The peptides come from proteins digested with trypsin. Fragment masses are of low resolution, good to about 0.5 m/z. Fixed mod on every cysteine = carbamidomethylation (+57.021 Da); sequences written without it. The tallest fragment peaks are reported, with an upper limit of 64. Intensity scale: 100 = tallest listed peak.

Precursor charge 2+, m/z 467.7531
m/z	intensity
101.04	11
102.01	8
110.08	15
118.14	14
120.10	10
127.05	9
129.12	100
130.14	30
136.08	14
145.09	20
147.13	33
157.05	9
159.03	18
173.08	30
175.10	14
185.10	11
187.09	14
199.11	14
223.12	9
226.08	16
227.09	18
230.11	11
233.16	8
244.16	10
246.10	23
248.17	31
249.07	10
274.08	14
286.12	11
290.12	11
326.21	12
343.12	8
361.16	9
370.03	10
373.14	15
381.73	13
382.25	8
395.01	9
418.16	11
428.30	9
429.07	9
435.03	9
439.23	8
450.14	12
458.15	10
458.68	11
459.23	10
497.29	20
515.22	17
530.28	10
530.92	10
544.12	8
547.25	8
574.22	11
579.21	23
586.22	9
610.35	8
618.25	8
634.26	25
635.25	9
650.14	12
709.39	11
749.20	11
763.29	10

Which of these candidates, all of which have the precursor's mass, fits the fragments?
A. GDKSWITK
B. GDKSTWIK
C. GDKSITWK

It is A, GDKSWITK. Matching the b and y ions to the spectrum gives 11 for A, 8 for B and 8 for C.

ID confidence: 99%
Explained peaks:
129.12: y1-H2O
147.13: y1
248.17: y2
173.08: b2
634.26: y5
145.09: a2
159.03: immonium W
458.68: precursor-H2O++
574.22: b5
361.16: y3
635.25: y5 iso1
439.23: y7++
547.25: y4
343.12: y3-H2O